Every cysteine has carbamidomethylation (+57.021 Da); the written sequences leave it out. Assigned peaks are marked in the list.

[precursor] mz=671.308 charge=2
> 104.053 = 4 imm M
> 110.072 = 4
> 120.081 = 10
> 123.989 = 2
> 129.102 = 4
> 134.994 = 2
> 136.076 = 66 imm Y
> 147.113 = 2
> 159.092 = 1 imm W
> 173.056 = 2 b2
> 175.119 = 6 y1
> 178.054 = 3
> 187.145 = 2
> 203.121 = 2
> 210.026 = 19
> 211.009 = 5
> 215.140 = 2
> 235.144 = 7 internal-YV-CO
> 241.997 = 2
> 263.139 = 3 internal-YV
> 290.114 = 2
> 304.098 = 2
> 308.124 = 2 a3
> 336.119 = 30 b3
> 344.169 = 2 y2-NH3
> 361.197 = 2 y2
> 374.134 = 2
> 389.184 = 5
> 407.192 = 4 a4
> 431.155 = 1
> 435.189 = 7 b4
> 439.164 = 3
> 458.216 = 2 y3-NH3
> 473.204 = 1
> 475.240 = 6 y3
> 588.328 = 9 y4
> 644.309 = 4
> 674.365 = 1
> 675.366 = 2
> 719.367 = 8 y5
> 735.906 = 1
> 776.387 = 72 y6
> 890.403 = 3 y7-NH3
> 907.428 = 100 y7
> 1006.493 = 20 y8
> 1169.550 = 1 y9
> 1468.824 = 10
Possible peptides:
- GDYVMGMLNWR (secure, 99%)
Modified residues: none
Elemental formula: C59H88N16O16S2
Share of listed intensity explained: 80%
Bonds covered: 9 of 10
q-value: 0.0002
Measured neutral mass: 1340.601 Da
Stretches of unproven order: G1-D2

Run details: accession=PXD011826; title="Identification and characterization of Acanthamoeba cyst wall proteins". organism=Acanthamoeba castellanii str. Neff. Proteomic identification of cyst wall proteins of Acanthamoeba castellanii from purified mature cyst walls. Biological replicates were digested in solution or in gel with trypsin or chymotrypsin and analysed by LC-MS/MS to identify lectin families. The sample: strain: Neff; material: purified mature cyst walls. Protease for the digest: trypsin.